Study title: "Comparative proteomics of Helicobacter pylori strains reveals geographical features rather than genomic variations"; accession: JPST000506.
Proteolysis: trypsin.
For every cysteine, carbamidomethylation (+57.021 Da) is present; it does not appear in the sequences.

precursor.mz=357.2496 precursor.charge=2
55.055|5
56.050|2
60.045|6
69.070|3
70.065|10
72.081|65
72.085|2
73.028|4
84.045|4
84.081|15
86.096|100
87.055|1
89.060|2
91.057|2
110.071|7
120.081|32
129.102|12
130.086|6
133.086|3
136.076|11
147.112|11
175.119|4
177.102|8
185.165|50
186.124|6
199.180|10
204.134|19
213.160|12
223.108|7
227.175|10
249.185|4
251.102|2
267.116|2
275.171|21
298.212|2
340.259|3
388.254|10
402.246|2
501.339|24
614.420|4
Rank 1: VILLAGK
Probability correct: 0.99
PTMs: none
Formula: C34H64N8O8
Calculated monoisotopic mass: 712.4847 Da
Matched intensity: 75%
Cleavages seen: 6 of 6
Source protein: Bifunctional DNA-directed RNA polymerase subunit beta-beta' (rpoBC, O25806)
Position in protein: 263-269
Organism: Helicobacter pylori
Fragment assignments: immonium L/I = 86.096, immonium V = 72.081, a2 = 185.165, y5 = 501.339, y3 = 275.171, y2 = 204.134, immonium K-17 = 84.081, y1-18 = 129.102, b2 = 213.160, y1 = 147.112, y4 = 388.254, internal-IL = 227.175, internal-IL-28 = 199.180, y1-17 = 130.086, y2-18 = 186.124, y6 = 614.420, internal-ILL = 340.259, internal-LLA = 298.212